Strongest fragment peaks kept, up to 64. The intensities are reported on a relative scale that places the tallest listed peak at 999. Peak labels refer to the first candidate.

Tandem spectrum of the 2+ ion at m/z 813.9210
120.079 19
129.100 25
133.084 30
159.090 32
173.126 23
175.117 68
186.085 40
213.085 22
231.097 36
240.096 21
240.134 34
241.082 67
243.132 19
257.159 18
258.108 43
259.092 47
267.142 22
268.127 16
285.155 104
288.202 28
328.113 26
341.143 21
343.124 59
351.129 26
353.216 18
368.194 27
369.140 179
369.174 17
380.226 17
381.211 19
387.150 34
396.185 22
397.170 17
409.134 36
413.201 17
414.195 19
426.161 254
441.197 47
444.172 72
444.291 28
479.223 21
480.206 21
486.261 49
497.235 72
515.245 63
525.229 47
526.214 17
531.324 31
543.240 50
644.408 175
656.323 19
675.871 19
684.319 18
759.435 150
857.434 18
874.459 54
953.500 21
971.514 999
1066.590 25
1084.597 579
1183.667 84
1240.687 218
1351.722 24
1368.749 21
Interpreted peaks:
y1	175.12
y2	288.20
y4	444.29
y5	531.32
y6	644.41
y7	759.44
y8	874.46
y9	971.51
y9^2+	486.26
y10	1084.60
y11	1183.67
y12	1240.69
y13	1368.75
b2	259.09
b3	387.15
b4	444.17
b5	543.24
b6	656.32
y8-NH3	857.43
y9-H2O	953.50
y10-H2O	1066.59
y13-NH3	1351.72
y13-H2O^2+	675.87
b2-H2O	241.08
b3-H2O	369.14
b4-H2O	426.16
b5-H2O	525.23
b5-NH3	526.21
a2	231.10
a5	515.25
int(QG)	186.09
int(PD)	213.09
int(EQ-H2O)	240.10
int(EQ)	258.11
int(QGV)	285.16
int(PDD)	328.11
int(EQGV)	414.20
int(LPDD)	441.20
Top candidate: EEQGVLPDDLSGVIR - 0.99
PTMs: none
Elemental formula: C69H115N19O26
Precursor mass error: +0.8 ppm
Source protein: Guanine nucleotide-binding protein G(i) subunit alpha-2 (GNAI2, P04899)
Position in protein: 115-129
Taxon: Homo sapiens
Residues whose order the peaks leave open: G12-V13

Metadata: Sample organism: Homo sapiens. Sample details: clinical group: histologically normal; time: adult; material: B cells; extract: basic reversed-phase peptide fractionation; method: basic reversed-phase fractionation, LTQ Orbitrap Elite; fraction: 05. Fragmentation method: HCD.